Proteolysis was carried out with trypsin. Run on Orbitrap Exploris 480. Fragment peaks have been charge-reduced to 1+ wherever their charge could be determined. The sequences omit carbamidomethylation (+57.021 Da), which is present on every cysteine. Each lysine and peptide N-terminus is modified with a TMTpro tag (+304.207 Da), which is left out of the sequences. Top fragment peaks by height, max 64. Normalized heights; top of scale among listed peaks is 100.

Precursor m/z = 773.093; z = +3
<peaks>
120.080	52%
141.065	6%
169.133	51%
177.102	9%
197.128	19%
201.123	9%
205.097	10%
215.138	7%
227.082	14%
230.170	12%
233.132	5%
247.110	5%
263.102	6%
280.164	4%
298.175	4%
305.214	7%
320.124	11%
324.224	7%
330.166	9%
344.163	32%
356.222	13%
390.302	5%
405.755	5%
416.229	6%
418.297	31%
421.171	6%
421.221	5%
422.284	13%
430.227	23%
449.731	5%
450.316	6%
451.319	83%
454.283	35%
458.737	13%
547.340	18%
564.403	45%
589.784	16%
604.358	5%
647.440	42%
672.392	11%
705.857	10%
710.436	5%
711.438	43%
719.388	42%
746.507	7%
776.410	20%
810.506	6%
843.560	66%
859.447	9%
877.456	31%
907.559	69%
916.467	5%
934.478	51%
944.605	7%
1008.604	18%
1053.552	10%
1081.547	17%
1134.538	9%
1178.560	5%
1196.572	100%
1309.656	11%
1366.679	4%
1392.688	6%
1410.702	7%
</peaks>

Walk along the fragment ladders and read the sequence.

The 3+ precursor at m/z 773.093 corresponds to a neutral mass of 2316.257 Da.

y ladder as read from the C-terminus, with water plus a proton (19.018) as the base:
y1 451.319: +432.301 = K(+304.21)
y2 564.403: +113.084 = L/I
y3 711.438: +147.035 = M(+15.99)
y4 810.506: +99.068 = V
y5 907.559: +97.053 = P
y6 1008.604: +101.045 = T
MH+ - last y ion: 1308.66 = a gap of unknown composition

Series: b; read from: N-terminus; start: a proton (1.007):
b1 418.297: +417.290 = L/I with the terminal +304.21
b2 547.340: +129.043 = E
b3 604.358: +57.018 = G
b4 719.388: +115.030 = D
b5 776.410: +57.022 = G
b6 877.456: +101.046 = T
b7 934.478: +57.022 = G
b8 1081.547: +147.069 = F
b9 1196.572: +115.025 = D
b10 1309.656: +113.084 = L/I
b11 1410.702: +101.046 = T

So the match is IEGDGTGFDITPVM(ox)IK, and its mass works out to 2316.253 Da. The mass differences alone cannot distinguish L from I.

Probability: 99%
Fragment ions:
120.080	imm. F
169.133	PV-CO internal
177.102	GF-CO internal
197.128	PV internal
205.097	GF internal
215.138	IT internal
247.110	VM(ox) internal
263.102	FD internal
280.164	TPV-H2O internal
298.175	TPV internal
305.214	tag ion
320.124	GFD internal
324.224	y3-CH4SO 2+
330.166	DIT internal
344.163	PVM(ox) internal
356.222	y3 2+
390.302	a1
405.755	y4 2+
418.297	b1
421.171	TGFD internal
422.284	y5-CH4SO 2+
451.319	y1
454.283	y5 2+
547.340	b2
564.403	y2
604.358	b3
647.440	y3-CH4SO
711.438	y3
719.388	b4
746.507	y4-CH4SO
776.410	b5
810.506	y4
843.560	y5-CH4SO
859.447	b6-H2O
877.456	b6
907.559	y5
916.467	b7-H2O
934.478	b7
944.605	y6-CH4SO
1008.604	y6
1053.552	a8
1081.547	b8
1178.560	b9-H2O
1196.572	b9
1309.656	b10
1392.688	b11-H2O
1410.702	b11